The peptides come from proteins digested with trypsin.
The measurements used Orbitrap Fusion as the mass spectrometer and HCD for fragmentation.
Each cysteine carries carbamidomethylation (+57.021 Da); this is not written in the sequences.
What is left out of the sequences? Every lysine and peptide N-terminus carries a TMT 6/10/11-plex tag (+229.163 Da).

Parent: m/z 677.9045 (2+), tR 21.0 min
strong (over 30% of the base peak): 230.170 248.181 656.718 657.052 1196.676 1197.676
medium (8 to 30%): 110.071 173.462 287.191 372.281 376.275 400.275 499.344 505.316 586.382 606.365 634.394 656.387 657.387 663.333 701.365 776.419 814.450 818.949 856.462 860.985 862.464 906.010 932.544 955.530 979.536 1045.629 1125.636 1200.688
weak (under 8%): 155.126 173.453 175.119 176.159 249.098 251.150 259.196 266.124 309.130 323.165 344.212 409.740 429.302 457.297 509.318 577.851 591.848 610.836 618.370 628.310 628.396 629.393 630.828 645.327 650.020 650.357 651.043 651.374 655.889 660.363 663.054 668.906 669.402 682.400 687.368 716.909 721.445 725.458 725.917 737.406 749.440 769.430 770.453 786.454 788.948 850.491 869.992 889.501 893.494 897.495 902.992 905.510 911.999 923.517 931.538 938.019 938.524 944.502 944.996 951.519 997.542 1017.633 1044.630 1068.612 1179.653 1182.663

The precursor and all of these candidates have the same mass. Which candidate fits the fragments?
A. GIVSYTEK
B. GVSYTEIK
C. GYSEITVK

GIVSYTEK (A).

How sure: 99%
Annotated peaks: [(230.170, "tag ion"), (259.196, "a1"), (287.191, "b1"), (372.281, "a2"), (376.275, "y1"), (400.275, "b2"), (499.344, "b3"), (505.316, "y2"), (586.382, "b4"), (606.365, "y3"), (721.445, "a5"), (749.440, "b5"), (769.430, "y4"), (850.491, "b6"), (856.462, "y5"), (955.530, "y6"), (979.536, "b7"), (1068.612, "y7")]